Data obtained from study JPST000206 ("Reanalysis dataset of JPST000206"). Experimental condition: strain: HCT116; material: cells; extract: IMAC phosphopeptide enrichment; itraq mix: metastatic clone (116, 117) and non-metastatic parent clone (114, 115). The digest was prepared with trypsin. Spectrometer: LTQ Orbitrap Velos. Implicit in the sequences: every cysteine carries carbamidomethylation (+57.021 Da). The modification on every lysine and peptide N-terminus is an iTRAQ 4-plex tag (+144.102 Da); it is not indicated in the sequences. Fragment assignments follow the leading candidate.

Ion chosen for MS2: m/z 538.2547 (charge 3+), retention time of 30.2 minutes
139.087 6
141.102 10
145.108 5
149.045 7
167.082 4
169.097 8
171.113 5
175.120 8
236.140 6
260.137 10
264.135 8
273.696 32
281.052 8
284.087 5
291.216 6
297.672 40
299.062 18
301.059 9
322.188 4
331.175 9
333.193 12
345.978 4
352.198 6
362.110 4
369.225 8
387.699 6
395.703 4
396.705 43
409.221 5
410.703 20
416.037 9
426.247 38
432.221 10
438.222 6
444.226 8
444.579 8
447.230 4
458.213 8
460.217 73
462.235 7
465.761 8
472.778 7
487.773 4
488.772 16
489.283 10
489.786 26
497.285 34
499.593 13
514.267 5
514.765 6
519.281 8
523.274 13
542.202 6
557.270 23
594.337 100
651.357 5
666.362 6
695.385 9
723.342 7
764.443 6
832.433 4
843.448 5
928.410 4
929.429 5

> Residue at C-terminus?
It is arginine (R).

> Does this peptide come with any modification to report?
Yes. Present: phosphorylation on S6.

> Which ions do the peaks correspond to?
y1 +R = 175.120, y3 +PP = 369.225, y4 +G = 426.247, y5 +A = 497.285, y6 +P = 594.337, y6^2+ = 297.672, y7 +T = 695.385, b1 +D = 260.137, b2 +A = 331.175, b3 +E = 460.217, b4 +P = 557.270, y3-NH3 = 352.198, y4-NH3 = 409.221, b6-H3PO4 = 723.342, a3 = 432.221, int PA-CO = 141.102, int PA = 169.097, int PPS(+79.97) = 362.110, whole tag = 145.108

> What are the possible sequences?
DAEPPS(+79.97)PTPAGPPR
Posterior probability: 95%

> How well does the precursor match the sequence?
The theoretical value, m/z 538.2545, yields a relative error of +0.4 ppm.